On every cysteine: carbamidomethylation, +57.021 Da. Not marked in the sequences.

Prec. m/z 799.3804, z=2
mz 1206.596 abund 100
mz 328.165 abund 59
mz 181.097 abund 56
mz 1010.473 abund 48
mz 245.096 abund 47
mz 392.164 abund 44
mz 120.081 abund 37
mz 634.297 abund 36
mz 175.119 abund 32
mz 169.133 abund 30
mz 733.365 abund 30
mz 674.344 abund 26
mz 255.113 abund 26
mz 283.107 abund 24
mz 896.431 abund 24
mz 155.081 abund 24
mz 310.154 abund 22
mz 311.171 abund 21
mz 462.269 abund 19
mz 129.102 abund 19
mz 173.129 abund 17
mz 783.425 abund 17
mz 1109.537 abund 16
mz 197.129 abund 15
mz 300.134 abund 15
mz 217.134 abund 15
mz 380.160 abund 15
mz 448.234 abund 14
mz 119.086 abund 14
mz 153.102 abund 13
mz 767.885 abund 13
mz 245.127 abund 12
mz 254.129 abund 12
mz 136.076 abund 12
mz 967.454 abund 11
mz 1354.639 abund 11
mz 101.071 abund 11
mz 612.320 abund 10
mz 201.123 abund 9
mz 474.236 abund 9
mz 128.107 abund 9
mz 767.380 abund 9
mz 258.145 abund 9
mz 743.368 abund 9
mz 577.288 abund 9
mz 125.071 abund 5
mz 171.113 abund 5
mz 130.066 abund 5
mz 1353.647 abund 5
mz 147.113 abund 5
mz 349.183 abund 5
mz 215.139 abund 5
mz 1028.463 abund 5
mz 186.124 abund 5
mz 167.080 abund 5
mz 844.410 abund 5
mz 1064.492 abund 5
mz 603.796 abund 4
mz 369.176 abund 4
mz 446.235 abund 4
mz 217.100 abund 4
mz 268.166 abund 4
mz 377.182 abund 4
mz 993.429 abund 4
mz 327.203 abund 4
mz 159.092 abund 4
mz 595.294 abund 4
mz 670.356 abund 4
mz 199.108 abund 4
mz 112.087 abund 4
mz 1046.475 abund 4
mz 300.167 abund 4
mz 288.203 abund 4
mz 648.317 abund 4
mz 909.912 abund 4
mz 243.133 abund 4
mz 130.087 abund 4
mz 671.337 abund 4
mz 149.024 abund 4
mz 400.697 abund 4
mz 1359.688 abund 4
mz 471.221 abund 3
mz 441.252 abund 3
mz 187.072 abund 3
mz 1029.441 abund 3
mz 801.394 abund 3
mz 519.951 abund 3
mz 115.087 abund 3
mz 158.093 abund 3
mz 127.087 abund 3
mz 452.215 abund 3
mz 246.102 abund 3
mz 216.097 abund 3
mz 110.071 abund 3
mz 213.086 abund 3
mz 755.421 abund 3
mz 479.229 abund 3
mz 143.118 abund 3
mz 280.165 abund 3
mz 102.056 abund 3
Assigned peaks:
175.119 y1 +R
288.203 y2 +I
448.234 y3 +C
634.297 y5 +GE
733.365 y6 +V
896.431 y7 +Y
1010.473 y8 +N
1109.537 y9 +V
1206.596 y10 +P
603.796 y10^2
245.096 b2 +M[Oxidation]P
392.164 b3 +F
158.093 y1-NH3
181.097 b2-CH4SO
328.165 b3-CH4SO
801.394 b7-CH4SO
217.100 a2
767.380 precursor-CH4SO^2
311.171 internal PVN
377.182 internal VNY
441.252 internal PFPV
474.236 internal PVNY
102.056 Imm-E
112.087 Imm-R-NH3
120.081 Imm-F
136.076 Imm-Y
767.885 precursor-CH4SO^2+i
First choice: M[Oxidation]PFPVNYVGECIR
Probability: 99%
Alternative assignments: nothing close
Modified residues: oxidation on M1; Elemental formula: C71H108N18O20S2; Monoisotopic mass: 1596.7429 Da; Precursor error: +2.1 ppm; Matched intensity: 51%

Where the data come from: Sample origin: Homo sapiens. Experimental condition: material: primary macrophages; treatment: influenza A virus infection (H3N2 Udorn); time: 6 h; extract: phosphopeptide enrichment (iron affinity); method: Q Exactive positive DDA top10 HCD, 110 min gradient. The experiment used HCD for fragmentation.